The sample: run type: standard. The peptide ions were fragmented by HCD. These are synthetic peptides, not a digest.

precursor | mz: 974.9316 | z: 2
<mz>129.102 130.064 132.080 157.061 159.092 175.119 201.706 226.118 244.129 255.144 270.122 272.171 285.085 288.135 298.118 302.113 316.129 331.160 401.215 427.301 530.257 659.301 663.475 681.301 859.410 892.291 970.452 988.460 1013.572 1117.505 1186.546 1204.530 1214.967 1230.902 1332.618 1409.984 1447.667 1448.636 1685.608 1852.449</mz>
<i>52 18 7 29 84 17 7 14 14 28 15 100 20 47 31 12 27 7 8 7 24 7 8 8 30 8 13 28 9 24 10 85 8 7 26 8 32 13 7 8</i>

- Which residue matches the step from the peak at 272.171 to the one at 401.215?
  The separation is 129.044, consistent with glutamate (E) at residue mass 129.043.

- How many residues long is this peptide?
  A total of 15 residues.

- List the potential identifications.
  EWWDKSEESLEEEPR (0.99)

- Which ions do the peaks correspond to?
  159.092 immonium W | 175.119 y1 | 244.129 int(DK) | 255.144 y2-NH3 | 272.171 y2 | 288.135 a2 | 298.118 b2-H2O | 302.113 int(WD) | 316.129 b2 | 331.160 int(DKS) | 401.215 y3 | 530.257 y4 | 659.301 y5 | 859.410 y7 | 970.452 y8-H2O | 988.460 y8 | 1117.505 y9 | 1204.530 y10 | 1332.618 y11 | 1447.667 y12

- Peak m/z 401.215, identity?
  Ion: y3. m/z: 401.215. Corresponds to the last 3 residues (EPR), charge 1+.

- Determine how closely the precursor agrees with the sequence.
  Error in ppm: 0.0 (calculated m/z 974.9316).

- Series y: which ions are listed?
  y1, y2, y3, y4, y5, y7, y8, y9, y10, y11 and y12.